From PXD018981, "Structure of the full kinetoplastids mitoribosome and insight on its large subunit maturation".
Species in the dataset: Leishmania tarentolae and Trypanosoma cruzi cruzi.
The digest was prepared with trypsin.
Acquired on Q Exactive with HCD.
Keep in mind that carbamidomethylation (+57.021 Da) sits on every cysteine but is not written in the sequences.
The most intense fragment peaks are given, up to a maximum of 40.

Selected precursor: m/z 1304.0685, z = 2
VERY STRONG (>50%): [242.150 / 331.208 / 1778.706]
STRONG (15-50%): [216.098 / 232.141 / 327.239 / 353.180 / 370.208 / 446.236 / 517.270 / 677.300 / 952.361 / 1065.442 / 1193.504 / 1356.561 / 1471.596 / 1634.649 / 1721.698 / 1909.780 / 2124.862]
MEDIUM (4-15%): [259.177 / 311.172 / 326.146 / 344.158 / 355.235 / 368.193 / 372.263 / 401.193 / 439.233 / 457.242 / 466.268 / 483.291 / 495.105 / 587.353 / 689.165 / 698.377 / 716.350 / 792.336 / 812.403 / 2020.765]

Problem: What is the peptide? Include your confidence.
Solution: IGALQSQMGSYDYQLCDCADVGR, 99%

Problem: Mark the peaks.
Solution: 216.098 (internal QS), 232.141 (y2), 242.150 (b3), 326.146 (internal QSQ-18), 327.239 (a4), 331.208 (y3), 344.158 (internal QSQ), 355.235 (b4), 370.208 (internal GALQ), 446.236 (y4), 457.242 (internal LQSQ), 466.268 (b5-17), 483.291 (b5), 517.270 (y5), 677.300 (y6), 698.377 (b7), 792.336 (y7), 812.403 (b8-17), 952.361 (y8), 1065.442 (y9), 1193.504 (y10), 1356.561 (y11), 1471.596 (y12), 1634.649 (y13), 1721.698 (y14), 1778.706 (y15), 1909.780 (y16), 2020.765 (y17-17), 2124.862 (y18)

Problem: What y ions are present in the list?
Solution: y2, y3, y4, y5, y6, y7, y8, y9, y10, y11, y12, y13, y14, y15, y16 and y18.

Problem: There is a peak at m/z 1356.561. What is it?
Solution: That peak, m/z 1356.561, is y11: the last 11 residues (YQLCDCADVGR), charge 1+.

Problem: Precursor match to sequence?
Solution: From the calculated m/z, 1304.0673, an error of +1.0 ppm follows.

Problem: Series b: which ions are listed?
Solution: b3, b4, b5 and b7.